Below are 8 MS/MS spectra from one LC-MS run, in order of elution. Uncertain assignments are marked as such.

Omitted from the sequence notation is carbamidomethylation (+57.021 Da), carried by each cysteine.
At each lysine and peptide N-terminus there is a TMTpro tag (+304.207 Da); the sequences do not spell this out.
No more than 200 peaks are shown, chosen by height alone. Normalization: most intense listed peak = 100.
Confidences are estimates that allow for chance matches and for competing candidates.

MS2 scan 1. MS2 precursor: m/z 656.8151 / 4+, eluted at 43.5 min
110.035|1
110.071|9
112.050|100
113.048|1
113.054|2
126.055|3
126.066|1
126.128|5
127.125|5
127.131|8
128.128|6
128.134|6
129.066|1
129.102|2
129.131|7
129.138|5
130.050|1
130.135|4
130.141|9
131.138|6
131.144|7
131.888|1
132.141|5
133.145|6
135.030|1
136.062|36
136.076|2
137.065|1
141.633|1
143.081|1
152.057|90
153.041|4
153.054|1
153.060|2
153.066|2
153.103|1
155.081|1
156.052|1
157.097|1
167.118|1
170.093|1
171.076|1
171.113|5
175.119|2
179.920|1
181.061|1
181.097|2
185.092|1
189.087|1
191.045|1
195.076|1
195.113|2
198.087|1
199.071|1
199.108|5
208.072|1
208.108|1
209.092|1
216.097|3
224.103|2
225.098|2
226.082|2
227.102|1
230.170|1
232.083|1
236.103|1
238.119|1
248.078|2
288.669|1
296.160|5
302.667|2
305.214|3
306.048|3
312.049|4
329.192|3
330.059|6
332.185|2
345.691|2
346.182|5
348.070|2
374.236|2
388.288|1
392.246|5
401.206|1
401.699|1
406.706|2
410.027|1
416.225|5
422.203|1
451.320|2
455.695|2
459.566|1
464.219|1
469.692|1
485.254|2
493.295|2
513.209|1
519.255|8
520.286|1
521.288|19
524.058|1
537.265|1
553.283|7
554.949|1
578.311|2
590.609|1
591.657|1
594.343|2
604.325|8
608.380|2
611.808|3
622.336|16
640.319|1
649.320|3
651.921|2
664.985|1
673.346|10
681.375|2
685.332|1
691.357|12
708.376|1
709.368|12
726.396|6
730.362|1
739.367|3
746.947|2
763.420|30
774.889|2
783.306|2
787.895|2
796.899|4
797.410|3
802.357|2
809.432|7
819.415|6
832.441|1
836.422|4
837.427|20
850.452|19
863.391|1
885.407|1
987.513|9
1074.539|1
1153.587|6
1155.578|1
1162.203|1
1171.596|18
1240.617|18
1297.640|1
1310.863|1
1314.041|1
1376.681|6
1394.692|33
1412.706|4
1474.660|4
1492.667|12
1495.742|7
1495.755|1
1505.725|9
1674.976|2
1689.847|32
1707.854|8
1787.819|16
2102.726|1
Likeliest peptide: SETSQPPTPGS[Phospho]PSHSPLHSGPR (99%)
Fragment annotation: imm(H) (110.07) | reporter ion (126.13) | reporter ion (127.13) | reporter ion (127.13) | reporter ion (128.13) | reporter ion (128.13) | reporter ion (129.13) | reporter ion (129.14) | reporter ion (130.14) | reporter ion (130.14) | reporter ion (131.14) | reporter ion (131.14) | reporter ion (132.14) | reporter ion (133.15) | int PG (155.08) | int PS-CO (157.10) | int PP-CO (167.12) | int TS-H2O (171.08) | int PT-CO (171.11) | y(1) (175.12) | int PT-H2O (181.10) | int PS (185.09) | int TS (189.09) | int PP (195.11) | int SQ-H2O (198.09) | int PT (199.11) | int SQ (216.10) | int SH (225.10) | int PPT (296.16) | whole tag (305.21) | y(3) (329.19) | b(1) (392.25) | y(4) (416.23) | y(9)-H2O++ (485.25) | a(2) (493.30) | b(2) (521.29) | y(5) (553.28) | a(3) (594.34) | b(3)-H2O (604.33) | b(3) (622.34) | y(13)-H3PO4++ (649.32) | a(4) (681.38) | b(4)-H2O (691.36) | b(4) (709.37) | y(7) (763.42) | y(16)-H3PO4++ (796.90) | a(5) (809.43) | b(5)-H2O (819.42) | y(8)-H2O (832.44) | b(5) (837.43) | y(8) (850.45) | y(17)-H2O++ (885.41) | y(9) (987.51) | y(10) (1074.54) | y(11)-H2O (1153.59) | y(11) (1171.60) | y(12)-H3PO4 (1240.62) | y(13)-H3PO4 (1297.64) | y(14)-H3PO4 (1394.69) | y(14)-H2O (1474.66) | y(14) (1492.67) | y(15)-H3PO4 (1495.74) | y(17)-H3PO4 (1689.85) | y(17) (1787.82)

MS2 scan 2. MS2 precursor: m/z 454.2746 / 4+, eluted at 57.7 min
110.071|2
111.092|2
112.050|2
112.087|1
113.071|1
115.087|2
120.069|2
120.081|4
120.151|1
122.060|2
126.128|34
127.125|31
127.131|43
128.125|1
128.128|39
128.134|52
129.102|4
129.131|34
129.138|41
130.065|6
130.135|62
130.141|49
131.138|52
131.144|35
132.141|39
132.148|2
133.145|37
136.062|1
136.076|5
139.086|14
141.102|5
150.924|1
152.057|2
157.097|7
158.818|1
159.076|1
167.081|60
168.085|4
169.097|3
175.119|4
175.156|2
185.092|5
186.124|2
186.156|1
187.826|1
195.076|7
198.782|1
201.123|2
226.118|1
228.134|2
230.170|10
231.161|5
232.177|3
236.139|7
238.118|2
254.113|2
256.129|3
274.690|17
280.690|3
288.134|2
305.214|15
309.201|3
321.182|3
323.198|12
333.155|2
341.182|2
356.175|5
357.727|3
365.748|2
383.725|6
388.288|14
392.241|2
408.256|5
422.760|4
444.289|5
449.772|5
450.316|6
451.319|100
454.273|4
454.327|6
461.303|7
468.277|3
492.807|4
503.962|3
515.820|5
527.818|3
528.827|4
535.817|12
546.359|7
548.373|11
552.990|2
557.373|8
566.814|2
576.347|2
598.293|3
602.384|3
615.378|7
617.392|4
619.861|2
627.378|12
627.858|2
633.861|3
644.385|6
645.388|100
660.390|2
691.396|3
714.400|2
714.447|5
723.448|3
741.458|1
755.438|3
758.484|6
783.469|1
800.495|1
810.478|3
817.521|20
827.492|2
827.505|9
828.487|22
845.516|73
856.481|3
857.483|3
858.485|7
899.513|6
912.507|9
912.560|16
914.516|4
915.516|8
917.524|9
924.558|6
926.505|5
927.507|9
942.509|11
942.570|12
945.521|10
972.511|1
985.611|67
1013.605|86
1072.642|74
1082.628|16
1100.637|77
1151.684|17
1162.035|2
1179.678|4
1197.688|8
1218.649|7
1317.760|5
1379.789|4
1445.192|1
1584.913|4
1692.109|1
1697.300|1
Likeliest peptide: RLPSSPASPS[Dehydrated]PK (90%)
Fragment annotation: imm(R-NH3) (112.09) | reporter ion (126.13) | reporter ion (127.13) | reporter ion (127.13) | reporter ion (128.13) | reporter ion (128.13) | reporter ion (128.13) | reporter ion (129.13) | reporter ion (129.14) | reporter ion (130.14) | reporter ion (130.14) | reporter ion (131.14) | reporter ion (131.14) | reporter ion (132.14) | reporter ion (132.15) | reporter ion (133.15) | b(1)++ (231.16) | int SPA-H2O (238.12) | int SPS[Dehydrated] (254.11) | int SPA (256.13) | y(2)++ (274.69) | whole tag (305.21) | y(3)++ (309.20) | y(4)++ (357.73) | y(5)-H2O++ (392.24) | precursor-H2O++++ (449.77) | y(1) (451.32) | precursor++++ (454.27) | y(2) (548.37) | b(2)-NH3 (557.37) | y(3) (617.39) | b(10)++ (633.86) | y(4) (714.45) | b(4)-NH3 (741.46) | b(4) (758.48) | y(5)-H2O (783.47) | a(5) (817.52) | b(5)-H2O (827.51) | b(5)-NH3 (828.49) | b(5) (845.52) | b(6)-H2O (924.56) | b(6) (942.57) | a(7) (985.61) | b(7) (1013.61) | a(8) (1072.64) | b(8)-H2O (1082.63) | b(8) (1100.64) | b(9)-H2O (1179.68) | b(9) (1197.69)

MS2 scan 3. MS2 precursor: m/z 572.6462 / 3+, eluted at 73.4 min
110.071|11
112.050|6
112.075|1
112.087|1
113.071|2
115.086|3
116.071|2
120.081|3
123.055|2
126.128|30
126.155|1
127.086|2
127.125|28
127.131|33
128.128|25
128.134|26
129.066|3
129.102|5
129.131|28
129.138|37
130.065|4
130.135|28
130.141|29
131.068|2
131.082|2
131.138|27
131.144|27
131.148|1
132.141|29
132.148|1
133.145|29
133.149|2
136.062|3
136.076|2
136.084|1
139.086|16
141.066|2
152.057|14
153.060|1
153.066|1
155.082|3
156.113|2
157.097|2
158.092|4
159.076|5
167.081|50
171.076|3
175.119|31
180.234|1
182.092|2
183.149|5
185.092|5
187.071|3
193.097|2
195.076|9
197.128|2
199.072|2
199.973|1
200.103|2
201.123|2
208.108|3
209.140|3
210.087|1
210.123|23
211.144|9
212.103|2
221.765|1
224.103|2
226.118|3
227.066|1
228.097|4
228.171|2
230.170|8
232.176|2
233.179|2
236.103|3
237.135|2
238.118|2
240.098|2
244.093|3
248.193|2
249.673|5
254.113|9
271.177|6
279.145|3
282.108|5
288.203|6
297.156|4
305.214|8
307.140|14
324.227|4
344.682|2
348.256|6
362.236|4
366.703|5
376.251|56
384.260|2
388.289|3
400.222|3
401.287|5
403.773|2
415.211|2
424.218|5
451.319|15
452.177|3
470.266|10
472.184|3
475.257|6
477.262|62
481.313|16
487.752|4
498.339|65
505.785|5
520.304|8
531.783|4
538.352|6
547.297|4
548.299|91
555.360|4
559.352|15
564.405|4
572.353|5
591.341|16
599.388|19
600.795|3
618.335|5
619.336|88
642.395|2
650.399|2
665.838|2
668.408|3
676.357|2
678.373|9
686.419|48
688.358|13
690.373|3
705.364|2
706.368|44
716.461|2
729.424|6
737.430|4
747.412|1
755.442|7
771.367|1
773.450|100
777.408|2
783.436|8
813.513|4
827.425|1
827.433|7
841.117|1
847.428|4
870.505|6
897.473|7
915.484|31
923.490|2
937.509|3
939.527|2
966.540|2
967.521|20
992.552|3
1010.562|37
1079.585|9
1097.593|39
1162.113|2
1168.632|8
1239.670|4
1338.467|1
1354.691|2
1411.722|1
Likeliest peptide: GDAASAS[Dehydrated]PSSTPLIR (90%)
Fragment annotation: imm(R-NH3) (112.09) | int AS[Dehydrated]-CO (113.07) | int AS[Dehydrated]-H2O (123.06) | reporter ion (126.13) | reporter ion (127.13) | reporter ion (127.13) | reporter ion (128.13) | reporter ion (128.13) | reporter ion (129.13) | reporter ion (129.14) | reporter ion (130.14) | reporter ion (130.14) | int AS-CO (131.08) | reporter ion (131.14) | reporter ion (131.14) | reporter ion (131.15) | reporter ion (132.14) | reporter ion (132.15) | reporter ion (133.15) | reporter ion (133.15) | int S[Dehydrated]P-CO (139.09) | int AS[Dehydrated] (141.07) | int PS-CO (157.10) | y(1)-NH3 (158.09) | int AS (159.08) | int S[Dehydrated]P (167.08) | y(1) (175.12) | int PL-CO (183.15) | int PS (185.09) | int DA (187.07) | int SAS[Dehydrated]-H2O (210.09) | int PL (211.14) | int SAS[Dehydrated] (228.10) | int S[Dehydrated]PS-H2O (236.10) | int AS[Dehydrated]P (238.12) | y(4)++ (249.67) | int S[Dehydrated]PS (254.11) | y(2)-NH3 (271.18) | y(2) (288.20) | whole tag (305.21) | int PLI (324.23) | b(1) (362.24) | y(3)-NH3 (384.26) | y(3) (401.29) | y(9)++ (470.27) | b(2) (477.26) | y(4)-NH3 (481.31) | y(4) (498.34) | y(10)++ (505.79) | a(3) (520.30) | b(3) (548.30) | a(4) (591.34) | y(5) (599.39) | b(4) (619.34) | y(6)-H2O (668.41) | a(5) (678.37) | y(6) (686.42) | b(5)-H2O (688.36) | b(5) (706.37) | y(7)-H2O (755.44) | y(7) (773.45) | b(6) (777.41) | y(8) (870.51) | y(9) (939.53) | y(10)-H2O (992.55) | y(10) (1010.56) | y(11)-H2O (1079.59) | y(11) (1097.59) | y(12) (1168.63) | y(13) (1239.67) | y(14) (1354.69)

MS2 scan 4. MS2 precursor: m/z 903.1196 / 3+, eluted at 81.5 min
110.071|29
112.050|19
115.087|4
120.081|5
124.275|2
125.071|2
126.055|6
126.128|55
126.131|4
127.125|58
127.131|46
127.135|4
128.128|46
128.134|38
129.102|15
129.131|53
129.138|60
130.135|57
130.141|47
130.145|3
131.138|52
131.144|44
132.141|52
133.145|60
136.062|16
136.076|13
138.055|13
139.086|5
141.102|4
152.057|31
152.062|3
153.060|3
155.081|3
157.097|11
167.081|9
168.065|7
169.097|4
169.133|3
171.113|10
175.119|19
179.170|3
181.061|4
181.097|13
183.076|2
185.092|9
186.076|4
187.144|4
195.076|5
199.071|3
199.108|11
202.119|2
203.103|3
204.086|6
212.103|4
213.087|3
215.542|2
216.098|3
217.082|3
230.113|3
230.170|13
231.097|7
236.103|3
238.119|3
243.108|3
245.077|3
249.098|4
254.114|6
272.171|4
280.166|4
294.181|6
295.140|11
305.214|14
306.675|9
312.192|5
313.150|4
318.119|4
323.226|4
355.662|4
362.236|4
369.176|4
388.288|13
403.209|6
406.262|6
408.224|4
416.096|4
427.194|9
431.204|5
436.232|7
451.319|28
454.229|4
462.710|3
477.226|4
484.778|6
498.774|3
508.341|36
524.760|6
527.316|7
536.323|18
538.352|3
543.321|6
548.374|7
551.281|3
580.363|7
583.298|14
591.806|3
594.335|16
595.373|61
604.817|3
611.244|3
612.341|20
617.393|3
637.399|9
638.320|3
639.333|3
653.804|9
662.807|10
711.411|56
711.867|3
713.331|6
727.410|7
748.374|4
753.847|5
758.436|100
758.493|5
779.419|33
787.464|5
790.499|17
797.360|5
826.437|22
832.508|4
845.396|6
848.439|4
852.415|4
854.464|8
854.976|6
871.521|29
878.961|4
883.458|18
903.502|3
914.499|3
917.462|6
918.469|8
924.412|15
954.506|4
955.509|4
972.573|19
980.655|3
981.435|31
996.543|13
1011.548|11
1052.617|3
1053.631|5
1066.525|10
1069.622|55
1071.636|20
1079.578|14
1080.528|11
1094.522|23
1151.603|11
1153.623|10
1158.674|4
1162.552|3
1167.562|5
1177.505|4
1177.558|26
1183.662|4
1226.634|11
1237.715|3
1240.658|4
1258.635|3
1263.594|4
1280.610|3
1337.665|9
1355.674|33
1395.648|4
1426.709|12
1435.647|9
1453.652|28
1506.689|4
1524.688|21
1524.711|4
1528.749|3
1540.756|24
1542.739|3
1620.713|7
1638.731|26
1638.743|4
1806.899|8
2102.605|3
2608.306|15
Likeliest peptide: THSVN[Deamidated]GIT[Phospho]EEANPTIYSGK (90%)
Fragment annotation: imm(H) (110.07) | reporter ion (126.13) | reporter ion (126.13) | reporter ion (127.13) | reporter ion (127.13) | reporter ion (127.14) | reporter ion (128.13) | reporter ion (128.13) | reporter ion (129.13) | reporter ion (129.14) | reporter ion (130.14) | reporter ion (130.14) | reporter ion (130.15) | reporter ion (131.14) | reporter ion (131.14) | reporter ion (132.14) | reporter ion (133.15) | imm(Y) (136.08) | int GI (171.11) | int PT-H2O (181.10) | int PT (199.11) | int NP (212.10) | int PTI-H2O (294.18) | int NPT-H2O (295.14) | whole tag (305.21) | b(3)-H2O++ (306.68) | int PTI (312.19) | int NPT (313.15) | b(1) (406.26) | y(1) (451.32) | b(7)-H2O++ (498.77) | y(2) (508.34) | b(2) (543.32) | y(3) (595.37) | b(3)-H2O (612.34) | b(9)-H2O++ (653.80) | b(9)++ (662.81) | b(4)-H2O (711.41) | b(11)-H2O++ (753.85) | y(4) (758.44) | b(5)-H2O (826.44) | y(5) (871.52) | b(6)-H2O (883.46) | y(6) (972.57) | b(7)-H2O (996.54) | y(7) (1069.62) | b(8)-H2O (1177.56) | y(8) (1183.66) | b(9)-H3PO4 (1226.63) | b(10)-H3PO4 (1355.67) | b(11)-H3PO4 (1426.71) | b(10)-H2O (1435.65) | b(10) (1453.65) | b(11)-H2O (1506.69) | b(11) (1524.69) | b(12)-H3PO4 (1540.76) | b(12)-H2O (1620.71) | b(12) (1638.73) | y(13) (1806.90)

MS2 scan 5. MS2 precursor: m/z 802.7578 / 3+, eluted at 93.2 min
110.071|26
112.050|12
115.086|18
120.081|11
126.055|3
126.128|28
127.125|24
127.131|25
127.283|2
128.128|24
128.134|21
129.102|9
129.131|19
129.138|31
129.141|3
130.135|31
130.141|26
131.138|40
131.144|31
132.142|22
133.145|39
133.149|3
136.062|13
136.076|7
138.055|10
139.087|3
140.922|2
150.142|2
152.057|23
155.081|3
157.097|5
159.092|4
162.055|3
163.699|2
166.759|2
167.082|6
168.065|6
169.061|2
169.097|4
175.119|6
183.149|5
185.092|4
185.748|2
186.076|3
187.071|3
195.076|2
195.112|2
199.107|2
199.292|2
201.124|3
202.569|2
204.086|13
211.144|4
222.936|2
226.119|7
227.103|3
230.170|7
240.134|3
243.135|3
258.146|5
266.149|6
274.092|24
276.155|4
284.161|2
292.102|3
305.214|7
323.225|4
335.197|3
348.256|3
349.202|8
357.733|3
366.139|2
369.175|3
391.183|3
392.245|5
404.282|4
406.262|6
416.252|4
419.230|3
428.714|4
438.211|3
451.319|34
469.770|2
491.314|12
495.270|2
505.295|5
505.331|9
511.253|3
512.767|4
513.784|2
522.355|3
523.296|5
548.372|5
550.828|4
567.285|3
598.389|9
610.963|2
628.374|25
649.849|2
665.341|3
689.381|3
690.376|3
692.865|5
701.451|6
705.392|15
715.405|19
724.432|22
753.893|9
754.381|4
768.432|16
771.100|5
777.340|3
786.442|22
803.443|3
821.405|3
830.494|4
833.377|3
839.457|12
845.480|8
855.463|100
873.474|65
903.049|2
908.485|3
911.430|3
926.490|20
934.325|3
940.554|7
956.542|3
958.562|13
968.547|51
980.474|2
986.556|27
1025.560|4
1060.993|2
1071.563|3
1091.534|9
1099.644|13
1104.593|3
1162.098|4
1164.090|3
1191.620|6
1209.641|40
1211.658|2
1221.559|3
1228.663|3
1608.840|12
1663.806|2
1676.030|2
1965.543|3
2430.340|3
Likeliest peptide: SVHSASLIPS[Phospho]VSN[Deamidated]GSFK (90%)
Fragment annotation: imm(H) (110.07) | imm(F) (120.08) | reporter ion (126.13) | reporter ion (127.13) | reporter ion (127.13) | reporter ion (128.13) | reporter ion (128.13) | reporter ion (129.13) | reporter ion (129.14) | reporter ion (129.14) | reporter ion (130.14) | reporter ion (130.14) | reporter ion (131.14) | reporter ion (131.14) | reporter ion (132.14) | reporter ion (133.15) | reporter ion (133.15) | int IP-CO (183.15) | int SL (201.12) | int IP (211.14) | whole tag (305.21) | b(4)-H2O++ (349.20) | b(1) (392.25) | y(1) (451.32) | b(2) (491.31) | y(2) (598.39) | b(3) (628.37) | b(4) (715.41) | y(4)-H2O (724.43) | b(5)-H2O (768.43) | b(5) (786.44) | y(5)-H2O (839.46) | a(6) (845.48) | b(6)-H2O (855.46) | b(6) (873.47) | y(6)-H2O (926.49) | a(7) (958.56) | b(7)-H2O (968.55) | b(7) (986.56) | y(7)-H2O (1025.56) | b(8) (1099.64) | y(9)-H3PO4 (1209.64)

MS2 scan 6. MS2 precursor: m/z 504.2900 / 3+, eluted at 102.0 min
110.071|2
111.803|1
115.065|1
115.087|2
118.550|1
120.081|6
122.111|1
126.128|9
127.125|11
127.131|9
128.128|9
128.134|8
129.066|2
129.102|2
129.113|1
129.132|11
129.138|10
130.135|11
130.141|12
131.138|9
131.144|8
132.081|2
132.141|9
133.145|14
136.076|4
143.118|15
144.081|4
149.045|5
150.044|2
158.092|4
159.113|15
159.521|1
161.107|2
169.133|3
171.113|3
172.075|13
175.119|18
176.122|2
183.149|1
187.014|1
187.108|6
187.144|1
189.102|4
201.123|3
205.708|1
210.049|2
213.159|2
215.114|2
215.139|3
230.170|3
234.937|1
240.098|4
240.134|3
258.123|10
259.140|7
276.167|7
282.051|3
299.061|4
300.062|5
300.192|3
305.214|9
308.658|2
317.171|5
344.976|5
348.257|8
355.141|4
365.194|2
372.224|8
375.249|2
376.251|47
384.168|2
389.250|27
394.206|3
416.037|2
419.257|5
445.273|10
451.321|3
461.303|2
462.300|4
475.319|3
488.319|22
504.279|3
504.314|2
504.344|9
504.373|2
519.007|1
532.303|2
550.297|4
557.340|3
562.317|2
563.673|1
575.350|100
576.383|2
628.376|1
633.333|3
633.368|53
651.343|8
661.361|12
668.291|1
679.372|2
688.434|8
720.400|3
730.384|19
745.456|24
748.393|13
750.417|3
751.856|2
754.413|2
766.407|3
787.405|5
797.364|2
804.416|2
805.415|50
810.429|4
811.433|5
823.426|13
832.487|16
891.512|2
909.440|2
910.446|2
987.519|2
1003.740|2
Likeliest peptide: AS[Dehydrated]SFSGISVLTR (70%); else ASS[Dehydrated]FSGISVLTR (20%)
Fragment annotation (first sequence): imm(F) (120.08) | reporter ion (126.13) | reporter ion (127.13) | reporter ion (127.13) | reporter ion (128.13) | reporter ion (128.13) | imm(R) (129.11) | reporter ion (129.13) | reporter ion (129.14) | reporter ion (130.14) | reporter ion (130.14) | reporter ion (131.14) | reporter ion (131.14) | reporter ion (132.14) | reporter ion (133.15) | int GI-CO (143.12) | y(1)-NH3 (158.09) | int SV-CO (159.11) | int GI (171.11) | y(1) (175.12) | y(1) isotope (176.12) | int SV (187.11) | int LT-CO (187.14) | int IS (201.12) | int VL (213.16) | int LT (215.14) | y(2)-NH3 (259.14) | y(2) (276.17) | int ISV (300.19) | whole tag (305.21) | a(1) (348.26) | y(3)-NH3 (372.22) | b(1) (376.25) | y(3) (389.25) | b(2) (445.27) | y(4) (488.32) | b(3) (532.30) | y(5)-H2O (557.34) | y(5) (575.35) | b(4)-H2O (661.36) | b(4) (679.37) | y(6) (688.43) | y(7) (745.46) | b(5)-H2O (748.39) | b(5) (766.41) | b(6)-H2O (805.42) | b(6) (823.43) | y(8) (832.49)

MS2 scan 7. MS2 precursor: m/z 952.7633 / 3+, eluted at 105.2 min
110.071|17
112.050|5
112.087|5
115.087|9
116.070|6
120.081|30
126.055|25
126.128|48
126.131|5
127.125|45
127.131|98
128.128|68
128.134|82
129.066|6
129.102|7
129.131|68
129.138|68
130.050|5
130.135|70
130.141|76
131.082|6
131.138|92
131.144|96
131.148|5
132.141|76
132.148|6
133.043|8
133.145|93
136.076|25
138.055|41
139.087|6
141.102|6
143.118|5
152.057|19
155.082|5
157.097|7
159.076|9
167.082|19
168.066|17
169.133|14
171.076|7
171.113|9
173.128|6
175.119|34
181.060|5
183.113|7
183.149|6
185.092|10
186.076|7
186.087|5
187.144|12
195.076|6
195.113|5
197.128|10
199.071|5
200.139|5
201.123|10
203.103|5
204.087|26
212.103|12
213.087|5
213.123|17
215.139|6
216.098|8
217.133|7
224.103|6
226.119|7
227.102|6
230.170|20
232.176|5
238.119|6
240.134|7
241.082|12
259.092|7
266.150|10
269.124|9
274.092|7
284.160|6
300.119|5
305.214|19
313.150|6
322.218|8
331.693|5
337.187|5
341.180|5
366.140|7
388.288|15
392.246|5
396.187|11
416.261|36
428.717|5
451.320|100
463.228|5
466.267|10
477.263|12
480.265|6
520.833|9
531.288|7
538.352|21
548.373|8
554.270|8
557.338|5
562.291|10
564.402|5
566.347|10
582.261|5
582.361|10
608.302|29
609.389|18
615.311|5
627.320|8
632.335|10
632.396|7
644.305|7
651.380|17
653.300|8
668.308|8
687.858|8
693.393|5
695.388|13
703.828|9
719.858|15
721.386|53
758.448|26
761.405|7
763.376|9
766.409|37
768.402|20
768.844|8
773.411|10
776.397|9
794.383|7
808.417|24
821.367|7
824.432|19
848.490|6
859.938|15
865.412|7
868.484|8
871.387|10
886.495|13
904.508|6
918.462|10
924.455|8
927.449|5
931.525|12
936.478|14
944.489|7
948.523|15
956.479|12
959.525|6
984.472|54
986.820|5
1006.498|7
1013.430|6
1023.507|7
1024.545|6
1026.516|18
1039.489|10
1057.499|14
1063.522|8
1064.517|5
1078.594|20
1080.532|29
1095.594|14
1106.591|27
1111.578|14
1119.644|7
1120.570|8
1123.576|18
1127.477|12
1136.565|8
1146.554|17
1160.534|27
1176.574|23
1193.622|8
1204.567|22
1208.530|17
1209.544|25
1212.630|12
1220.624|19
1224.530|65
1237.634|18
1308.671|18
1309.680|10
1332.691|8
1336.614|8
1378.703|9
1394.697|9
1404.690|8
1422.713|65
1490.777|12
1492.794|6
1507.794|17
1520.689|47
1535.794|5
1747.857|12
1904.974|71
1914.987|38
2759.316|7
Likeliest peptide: GDMISQSGLSNSTES[Phospho]LDS[Phospho]MK at M+1 (70%); else GDMISQSGLSNST[Phospho]ESLDS[Phospho]MK at M+1 (15%); else GDMISQSGLSNS[Phospho]TESLDS[Phospho]MK at M+1 (10%)
Fragment annotation (first sequence): reporter ion (126.13) | reporter ion (126.13) | reporter ion (127.13) | reporter ion (127.13) | reporter ion (128.13) | reporter ion (128.13) | reporter ion (129.13) | reporter ion (129.14) | reporter ion (130.14) | reporter ion (130.14) | reporter ion (131.14) | reporter ion (131.14) | reporter ion (131.15) | reporter ion (132.14) | reporter ion (132.15) | reporter ion (133.15) | whole tag (305.21) | y(1) (451.32) | b(2) (477.26) | y(2) (582.36) | b(3) (608.30) | y(3)-H3PO4 (651.38) | a(4) (693.39) | b(4) (721.39) | y(4)-H3PO4 (766.41) | b(5) (808.42) | b(6)-H2O (918.46) | b(6) (936.48) | b(7) (1023.51) | b(8) (1080.53) | b(9) (1193.62) | b(11) (1394.70)

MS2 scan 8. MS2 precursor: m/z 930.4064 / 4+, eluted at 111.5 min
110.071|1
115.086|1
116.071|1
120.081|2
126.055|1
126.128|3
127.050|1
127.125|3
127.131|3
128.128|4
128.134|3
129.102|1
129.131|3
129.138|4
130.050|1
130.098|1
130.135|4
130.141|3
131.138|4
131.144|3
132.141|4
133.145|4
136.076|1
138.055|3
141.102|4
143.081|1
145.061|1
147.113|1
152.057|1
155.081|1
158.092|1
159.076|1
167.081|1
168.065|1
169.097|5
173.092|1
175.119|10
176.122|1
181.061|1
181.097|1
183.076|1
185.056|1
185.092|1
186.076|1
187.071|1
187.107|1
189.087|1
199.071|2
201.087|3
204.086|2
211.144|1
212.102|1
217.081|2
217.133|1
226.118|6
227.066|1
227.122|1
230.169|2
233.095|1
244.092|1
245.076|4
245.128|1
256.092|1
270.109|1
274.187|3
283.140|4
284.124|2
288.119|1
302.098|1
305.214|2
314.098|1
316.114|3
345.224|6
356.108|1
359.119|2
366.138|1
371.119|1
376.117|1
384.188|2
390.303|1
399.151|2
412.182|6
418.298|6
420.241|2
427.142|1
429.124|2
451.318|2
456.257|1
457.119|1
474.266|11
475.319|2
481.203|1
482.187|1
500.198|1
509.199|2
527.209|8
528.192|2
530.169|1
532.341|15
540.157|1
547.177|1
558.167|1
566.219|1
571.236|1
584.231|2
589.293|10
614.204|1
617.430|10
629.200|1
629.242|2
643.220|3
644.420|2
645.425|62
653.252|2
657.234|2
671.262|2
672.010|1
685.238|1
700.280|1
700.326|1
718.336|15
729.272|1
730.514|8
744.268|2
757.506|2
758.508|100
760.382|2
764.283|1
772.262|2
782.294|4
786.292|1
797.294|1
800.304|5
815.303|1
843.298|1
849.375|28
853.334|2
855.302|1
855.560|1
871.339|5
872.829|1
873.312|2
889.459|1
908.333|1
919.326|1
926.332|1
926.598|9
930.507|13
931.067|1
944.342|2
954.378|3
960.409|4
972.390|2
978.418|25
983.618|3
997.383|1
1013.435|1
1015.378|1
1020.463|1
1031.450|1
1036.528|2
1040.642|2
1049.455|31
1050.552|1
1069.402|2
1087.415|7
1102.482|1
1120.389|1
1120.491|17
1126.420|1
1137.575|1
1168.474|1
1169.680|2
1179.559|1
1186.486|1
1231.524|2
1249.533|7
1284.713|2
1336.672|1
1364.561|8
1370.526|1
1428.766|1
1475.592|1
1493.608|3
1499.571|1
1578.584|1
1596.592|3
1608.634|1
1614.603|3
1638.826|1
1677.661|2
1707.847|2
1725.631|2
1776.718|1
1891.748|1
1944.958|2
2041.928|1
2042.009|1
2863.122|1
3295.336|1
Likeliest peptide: LGGLLPAGGEN[Deamidated]GS[Phospho]EATDVSDEDEAAEMEDEAVR (90%)
Fragment annotation: int AA-CO (115.09) | reporter ion (126.13) | reporter ion (127.13) | reporter ion (127.13) | reporter ion (128.13) | reporter ion (128.13) | reporter ion (129.13) | reporter ion (129.14) | reporter ion (130.14) | reporter ion (130.14) | reporter ion (131.14) | reporter ion (131.14) | reporter ion (132.14) | reporter ion (133.15) | int PA-CO (141.10) | int AA (143.08) | int AT-H2O (155.08) | y(1)-NH3 (158.09) | int GE-CO (159.08) | int PA (169.10) | int AT (173.09) | y(1) (175.12) | y(1) isotope (176.12) | int EA-H2O (183.08) | int GE (187.07) | int VS (187.11) | int TD-CO (189.09) | int TD-H2O (199.07) | int EA (201.09) | int LP (211.14) | int TD (217.08) | int PAG (226.12) | int EN[Deamidated]-H2O (227.07) | int PAG isotope (227.12) | int GGE (244.09) | int EN[Deamidated] (245.08) | int ATD-H2O (270.11) | y(2) (274.19) | int PAGG (283.14) | int ATD (288.12) | int GEN[Deamidated] (302.10) | whole tag (305.21) | int DEA (316.11) | y(3) (345.22) | int GGEN[Deamidated] (359.12) | int MED (376.12) | a(1) (390.30) | int PAGGE (412.18) | b(1) (418.30) | y(4)-H2O (456.26) | y(4) (474.27) | b(2) (475.32) | y(8)-NH3++ (481.20) | int PAGGEN[Deamidated] (527.21) | b(3) (532.34) | y(5) (589.29) | a(4) (617.43) | b(4) (645.43) | y(6)-H2O (700.33) | y(6) (718.34) | a(5) (730.51) | b(5) (758.51) | y(7) (849.38) | b(6) (855.56) | b(7) (926.60) | y(8)-H2O (960.41) | y(8) (978.42) | b(8) (983.62) | y(9)-H2O (1031.45) | b(9) (1040.64) | y(9) (1049.46) | y(10)-H2O (1102.48) | y(10) (1120.49) | b(10) (1169.68) | y(11)-H2O (1231.52) | y(11) (1249.53) | b(11) (1284.71) | y(12) (1364.56) | y(13)-H2O (1475.59) | y(13) (1493.61) | y(14) (1608.63) | y(15)-H2O (1677.66) | y(16)-H2O (1776.72) | y(17)-H2O (1891.75) | y(28)-H3PO4 (2863.12)

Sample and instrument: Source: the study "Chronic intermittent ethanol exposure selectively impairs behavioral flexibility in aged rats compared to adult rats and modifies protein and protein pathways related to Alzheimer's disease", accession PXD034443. Source species: Rattus norvegicus. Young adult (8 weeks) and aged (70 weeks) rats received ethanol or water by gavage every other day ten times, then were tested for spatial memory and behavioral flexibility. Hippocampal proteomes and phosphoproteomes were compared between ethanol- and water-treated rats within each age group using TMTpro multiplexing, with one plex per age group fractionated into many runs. Sample conditions: material: hippocampus; time: young adult (8 weeks old at start); extract: phosphopeptide enrichment; tmt mix: ethanol gavage and water gavage rats; fraction: 10. Proteolysis was carried out with trypsin. Which instrument? Q Exactive HF.